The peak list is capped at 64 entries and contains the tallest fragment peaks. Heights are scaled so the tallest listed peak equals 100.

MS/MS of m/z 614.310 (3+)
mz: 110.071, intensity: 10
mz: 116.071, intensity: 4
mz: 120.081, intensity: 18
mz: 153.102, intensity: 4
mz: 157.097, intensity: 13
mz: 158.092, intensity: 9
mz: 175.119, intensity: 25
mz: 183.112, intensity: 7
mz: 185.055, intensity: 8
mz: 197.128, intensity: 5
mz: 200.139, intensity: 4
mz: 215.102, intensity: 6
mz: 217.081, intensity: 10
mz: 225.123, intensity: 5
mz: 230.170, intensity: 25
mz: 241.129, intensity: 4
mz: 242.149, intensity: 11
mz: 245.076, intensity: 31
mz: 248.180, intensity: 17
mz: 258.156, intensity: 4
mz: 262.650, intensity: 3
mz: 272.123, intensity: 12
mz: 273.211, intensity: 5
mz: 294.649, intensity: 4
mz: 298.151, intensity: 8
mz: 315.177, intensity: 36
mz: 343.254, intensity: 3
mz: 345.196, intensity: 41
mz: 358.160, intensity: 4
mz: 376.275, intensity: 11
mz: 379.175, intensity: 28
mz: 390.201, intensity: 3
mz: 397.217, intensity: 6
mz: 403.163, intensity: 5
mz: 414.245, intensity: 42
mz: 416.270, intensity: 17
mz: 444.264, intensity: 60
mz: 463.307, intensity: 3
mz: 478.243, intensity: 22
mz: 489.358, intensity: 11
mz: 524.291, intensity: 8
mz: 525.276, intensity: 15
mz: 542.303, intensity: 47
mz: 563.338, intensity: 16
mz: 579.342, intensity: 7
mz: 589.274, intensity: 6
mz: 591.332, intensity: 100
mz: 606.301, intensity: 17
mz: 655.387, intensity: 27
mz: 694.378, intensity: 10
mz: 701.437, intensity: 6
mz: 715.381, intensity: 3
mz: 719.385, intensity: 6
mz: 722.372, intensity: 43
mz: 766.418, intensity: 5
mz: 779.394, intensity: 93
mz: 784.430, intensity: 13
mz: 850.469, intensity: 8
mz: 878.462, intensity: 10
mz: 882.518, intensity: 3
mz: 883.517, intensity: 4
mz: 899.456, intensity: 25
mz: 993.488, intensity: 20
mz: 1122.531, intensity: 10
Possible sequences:
1) [TMT6plex]-DVFMGVDELQVGM[Oxidation]R, probability 99%
Mods: a TMT 6/10/11-plex tag on the N-terminus and oxidation on M13; Molecular formula: C76[13C]4H130N19[15N]O25S2; Calculated monoisotopic mass: 1839.9062 Da; Share of listed intensity explained: 83%
Fragment matches: y1 175.12; y3 379.18; y4 478.24; y5 606.30; y6 719.39; b1 345.20; b2 444.26; b3 591.33; b4 722.37; b5 779.39; b6 878.46; b7 993.49; b8 1122.53; y1-NH3 158.09; y2-CH4SO 258.16; y3-CH4SO 315.18; y4-CH4SO 414.25; y5-CH4SO 542.30; y5-NH3 589.27; y6-CH4SO 655.39; y7-CH4SO 784.43; y8-CH4SO 899.46; a2 416.27; a3 563.34; a4 694.38; a6 850.47; internal-GV 157.10; internal-VD 215.10; internal-DE-CO 217.08; internal-LQ 242.15; internal-DE 245.08; internal-GVD 272.12; internal-DEL 358.16; internal-MGVD 403.16; imm(F) 120.08; whole tag 230.17

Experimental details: The digest was prepared with trypsin.